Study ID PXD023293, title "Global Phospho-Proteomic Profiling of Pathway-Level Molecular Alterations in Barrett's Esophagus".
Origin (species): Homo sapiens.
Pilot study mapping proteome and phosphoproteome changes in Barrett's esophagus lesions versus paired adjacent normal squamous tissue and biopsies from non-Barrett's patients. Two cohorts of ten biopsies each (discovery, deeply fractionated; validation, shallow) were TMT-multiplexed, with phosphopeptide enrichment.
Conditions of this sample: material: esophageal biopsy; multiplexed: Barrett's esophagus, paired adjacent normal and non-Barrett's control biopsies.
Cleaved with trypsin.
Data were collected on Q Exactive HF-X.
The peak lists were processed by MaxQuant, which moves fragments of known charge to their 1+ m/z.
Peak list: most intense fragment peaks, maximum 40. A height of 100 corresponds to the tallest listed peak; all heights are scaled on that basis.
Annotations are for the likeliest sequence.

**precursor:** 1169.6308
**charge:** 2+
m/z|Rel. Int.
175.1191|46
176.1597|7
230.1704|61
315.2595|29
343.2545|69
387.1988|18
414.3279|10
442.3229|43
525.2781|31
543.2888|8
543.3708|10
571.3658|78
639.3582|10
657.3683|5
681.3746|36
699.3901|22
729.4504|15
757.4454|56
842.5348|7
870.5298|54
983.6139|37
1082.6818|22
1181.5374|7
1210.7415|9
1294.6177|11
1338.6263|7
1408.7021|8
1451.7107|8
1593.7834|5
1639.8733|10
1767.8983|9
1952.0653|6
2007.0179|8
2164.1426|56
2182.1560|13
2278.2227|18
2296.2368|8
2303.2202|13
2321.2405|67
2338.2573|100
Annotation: {"y1": 175.1191, "y3": 387.1988, "y6": 699.3901, "y15": 1767.8983, "b1": 343.2545, "b2": 442.3229, "b3": 571.3658, "b4": 757.4454, "b5": 870.5298, "b6": 983.6139, "b7": 1082.6818, "b8": 1210.7415, "b12": 1639.8733, "b15": 1952.0653, "b17": 2164.1426, "y6-18": 681.3746, "y12-17": 1338.6263, "y13-17": 1451.7107, "a1": 315.2595, "a2": 414.3279, "a3": 543.3708, "a4": 729.4504, "a5": 842.5348, "parent": 2338.2573, "PDVGR internal": 525.2781, "tag ion": 230.1704}
Best hit: [TMT6plex]-LVEWIIVQC[Carbamidomethyl]GPDVGRPDR [99%]
Modified residues: a TMT 6/10/11-plex tag on the N-terminus and carbamidomethylation on C9; Elemental formula: C101[13C]4H169N28[15N]O29S; Theoretical neutral mass: 2337.2466 Da; Cleavages seen: 11 of 17; Protein's organism: Homo sapiens; Measured neutral mass: 2337.247 Da; Order not shown by the fragments: C9-D12, V13-R15, P16-D17